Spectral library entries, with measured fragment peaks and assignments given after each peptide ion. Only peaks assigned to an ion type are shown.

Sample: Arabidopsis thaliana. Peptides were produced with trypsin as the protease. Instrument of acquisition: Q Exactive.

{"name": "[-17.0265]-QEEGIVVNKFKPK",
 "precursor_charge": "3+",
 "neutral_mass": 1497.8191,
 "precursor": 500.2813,
 "Mz": [409.134, 430.770, 480.309, 519.330, 536.848, 565.359, 620.873, 629.876, 647.426, 761.472, 860.542, 959.602],
 "rel": [11, 51, 100, 26, 17, 66, 35, 32, 18, 68, 52, 28],
 "label": ["b4-H2O", "y7 2+", "y8 2+", "y4", "y9 2+", "y10 2+", "y11-H2O 2+", "y11 2+", "y5", "y6", "y7", "y8"]}
Match probability: 0.99

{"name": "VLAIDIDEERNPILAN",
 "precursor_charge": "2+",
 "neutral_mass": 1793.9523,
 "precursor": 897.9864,
 "Mz": [512.309, 527.317, 625.819, 634.833, 683.358, 797.466, 909.479, 926.507, 1170.578, 1251.613, 1266.636, 1268.653, 1283.667, 1365.706, 1380.683, 1398.694, 1450.793, 1478.790, 1494.745, 1511.775, 1582.808, 1591.868],
 "rel": [10, 6, 4, 29, 10, 6, 4, 8, 49, 8, 39, 100, 27, 7, 33, 72, 44, 66, 12, 32, 30, 32],
 "label": ["b5", "y5", "b11-H2O 2+", "b11 2+", "b12 2+", "y7", "y8-NH3", "y8", "y10", "b11-NH3", "y11-NH3", "b11", "y11", "b12", "y12-H2O", "y12", "a13", "b13", "y13-NH3", "y13", "y14", "b14"]}
Match probability: 0.99

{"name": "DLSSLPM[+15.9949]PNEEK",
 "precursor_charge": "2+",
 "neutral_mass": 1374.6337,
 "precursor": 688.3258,
 "Mz": [385.169, 430.693, 598.280, 616.295, 763.332, 796.385, 842.375, 860.384, 973.474, 996.496, 1060.500, 1083.529, 1147.534],
 "rel": [18, 20, 5, 45, 4, 41, 7, 100, 9, 8, 11, 13, 16],
 "label": ["b4-H2O", "y7 2+", "y5-H2O", "y5", "y6", "y7-CH4SO", "y7-H2O", "y7", "y8", "y9-CH4SO", "y9", "y10-CH4SO", "y10"]}
Match probability: 0.99